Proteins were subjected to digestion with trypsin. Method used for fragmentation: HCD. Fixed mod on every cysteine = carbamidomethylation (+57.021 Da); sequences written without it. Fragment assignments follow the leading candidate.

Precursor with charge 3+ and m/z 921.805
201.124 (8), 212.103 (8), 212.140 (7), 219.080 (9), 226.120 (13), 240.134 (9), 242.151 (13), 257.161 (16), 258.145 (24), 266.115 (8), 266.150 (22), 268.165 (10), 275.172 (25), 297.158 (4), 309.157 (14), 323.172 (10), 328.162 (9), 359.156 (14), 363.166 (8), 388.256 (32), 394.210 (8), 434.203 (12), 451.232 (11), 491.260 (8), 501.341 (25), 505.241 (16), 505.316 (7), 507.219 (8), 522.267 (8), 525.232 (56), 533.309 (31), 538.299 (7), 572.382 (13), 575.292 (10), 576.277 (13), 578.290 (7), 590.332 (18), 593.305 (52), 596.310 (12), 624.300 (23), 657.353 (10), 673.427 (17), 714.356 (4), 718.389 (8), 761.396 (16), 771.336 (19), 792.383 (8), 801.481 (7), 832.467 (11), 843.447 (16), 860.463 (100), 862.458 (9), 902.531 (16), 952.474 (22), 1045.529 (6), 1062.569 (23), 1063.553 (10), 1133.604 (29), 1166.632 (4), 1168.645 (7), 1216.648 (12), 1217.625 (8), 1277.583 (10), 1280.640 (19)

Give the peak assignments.
b10+ 860.46
internal PPNTD 525.23
b7+ 593.31
y3+ 388.26
internal PPAPAV 533.31
y10+ 1133.60
y2+ 275.17
y4+ 501.34
y2-NH3+ 258.15
y9+ 1062.57
internal PPNTDV 624.30
y17++ 952.47
internal PPA 266.15
y11+ 1280.64
y6+ 673.43
b6-NH3+ 505.24
y8+ 902.53
y2-H2O+ 257.16
b9+ 761.40
b10-NH3+ 843.45
internal PPN 309.16
y5+ 572.38
b7-NH3+ 576.28
internal LQ 242.15
a10+ 832.47
b7-H2O+ 575.29
internal PAV 268.17
internal GPPA 323.17
internal M(ox)A 219.08
internal APA 240.13
b4+ 328.16
internal PN 212.10
b6+ 522.27
y7+ 801.48
y9-NH3+ 1045.53

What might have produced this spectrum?
* AAQGPPAPAVPPNTDVM(ox)ACTQTALLQK 0.99

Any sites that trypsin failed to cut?
No, none.

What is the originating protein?
Protein ZNRD2 (ZNRD2, O60232), residues 134 to 160.

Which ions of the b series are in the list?
b4, b6, b7, b9 and b10.

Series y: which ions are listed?
y2, y3, y4, y5, y6, y7, y8, y9, y10, y11 and y17.